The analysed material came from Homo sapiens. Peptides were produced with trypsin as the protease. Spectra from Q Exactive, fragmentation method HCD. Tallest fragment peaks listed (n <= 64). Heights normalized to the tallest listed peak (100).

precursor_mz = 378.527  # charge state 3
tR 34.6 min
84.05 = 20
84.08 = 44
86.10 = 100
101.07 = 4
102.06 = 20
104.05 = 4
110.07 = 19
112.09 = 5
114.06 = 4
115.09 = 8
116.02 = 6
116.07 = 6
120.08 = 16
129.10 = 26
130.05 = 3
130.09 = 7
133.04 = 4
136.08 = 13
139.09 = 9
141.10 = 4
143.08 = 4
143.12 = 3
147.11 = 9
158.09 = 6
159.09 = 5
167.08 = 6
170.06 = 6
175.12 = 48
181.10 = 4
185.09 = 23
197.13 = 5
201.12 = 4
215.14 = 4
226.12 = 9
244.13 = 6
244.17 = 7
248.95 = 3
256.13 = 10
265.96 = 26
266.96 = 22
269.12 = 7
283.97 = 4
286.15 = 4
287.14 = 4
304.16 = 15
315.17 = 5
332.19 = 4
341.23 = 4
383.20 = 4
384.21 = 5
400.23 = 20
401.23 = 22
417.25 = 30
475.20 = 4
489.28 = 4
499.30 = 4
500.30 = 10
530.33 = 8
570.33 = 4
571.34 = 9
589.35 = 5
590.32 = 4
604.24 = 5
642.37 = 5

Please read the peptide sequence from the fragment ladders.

Precursor m/z 378.527, charge 3+, neutral mass 1132.559 Da.

Reading the y ions from the C-terminus, with water plus a proton (19.018) as the start:
y1 175.12: +156.10 = R
y2 304.16: +129.04 = E
y3 417.25: +113.09 = L/I
y4 530.33: +113.08 = L/I
Going from the last y ion to the whole peptide (MH+): 603.24 = unidentified residues

b ions read from the N-terminal end; the starting point is a proton (1.007):
b2 244.13: +243.12 = a mass that would fit D + K, or R + S
b3 315.17: +71.04 = A
b4 475.20: +160.03 = C(+57.02)
b5 604.24: +129.04 = E

Putting the steps together: (243.12 Da)AC[+57.0215]ELLER. This is not a full sequence. L stands for leucine or isoleucine, which have the same mass.

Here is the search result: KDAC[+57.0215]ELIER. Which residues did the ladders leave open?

The gap of 243.12 is KD, calculated 243.122.
Calculated mass 1132.555 Da; observed 1132.559 Da.

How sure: 0.99
Fragment assignments:
L/I immonium	86.10
y1	175.12
K-NH3 immonium	84.08
y3	417.25
E-H2O immonium	84.05
E immonium	102.06
y2	304.16
b2-H2O	226.12
y4	530.33
b2	244.13
y1-NH3	158.09
b5	604.24
b3	315.17
R-NH3 immonium	112.09
C(cam) immonium	133.04
y2-H2O	286.15
y2-NH3	287.14
b4	475.20
b2-NH3²⁺	114.06